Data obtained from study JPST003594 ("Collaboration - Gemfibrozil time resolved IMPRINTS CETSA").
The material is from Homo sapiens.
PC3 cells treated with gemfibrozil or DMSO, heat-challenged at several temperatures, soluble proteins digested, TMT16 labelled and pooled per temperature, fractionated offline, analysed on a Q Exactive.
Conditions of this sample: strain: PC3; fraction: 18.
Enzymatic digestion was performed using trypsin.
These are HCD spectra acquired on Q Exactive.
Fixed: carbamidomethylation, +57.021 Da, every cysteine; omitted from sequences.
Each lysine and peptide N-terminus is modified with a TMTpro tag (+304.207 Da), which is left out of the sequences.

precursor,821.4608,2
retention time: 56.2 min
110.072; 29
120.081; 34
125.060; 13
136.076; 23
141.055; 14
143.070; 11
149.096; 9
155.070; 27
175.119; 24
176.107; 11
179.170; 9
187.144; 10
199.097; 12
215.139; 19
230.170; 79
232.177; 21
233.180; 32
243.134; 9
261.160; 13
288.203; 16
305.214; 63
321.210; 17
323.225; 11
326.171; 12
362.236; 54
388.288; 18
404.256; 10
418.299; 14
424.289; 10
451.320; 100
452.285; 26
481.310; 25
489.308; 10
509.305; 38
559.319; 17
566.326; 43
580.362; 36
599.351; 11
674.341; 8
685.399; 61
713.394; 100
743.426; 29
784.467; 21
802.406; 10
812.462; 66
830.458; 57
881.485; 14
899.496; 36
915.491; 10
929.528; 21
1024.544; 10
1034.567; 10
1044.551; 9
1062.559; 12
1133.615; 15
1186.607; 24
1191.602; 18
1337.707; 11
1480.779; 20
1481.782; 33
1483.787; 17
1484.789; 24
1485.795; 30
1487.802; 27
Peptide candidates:
* GFGFVSYEK - very high, 99%
Elemental formula: C66[13C]14H118N12[15N]4O20 | Theoretical neutral mass: 1640.9059 Da | Matched intensity: 55% | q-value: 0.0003 | From protein: Polyadenylate-binding protein 4 (PABPC4, Q13310) | Neutral mass: 1640.907 Da | Order taken from the database: none
Fragment assignments:
713.394: b4
451.320: y1
812.462: b5
305.214: tag ion
685.399: a4
830.458: y4
362.236: b1
566.326: b3
509.305: b2
899.496: b6
580.362: y2
120.081: F immonium
743.426: y3
481.310: a2
136.076: Y immonium
929.528: y5
784.467: a5
1191.602: b8
1133.615: y7
881.485: b6-H2O
1062.559: b7
1034.567: a7
1044.551: b7-H2O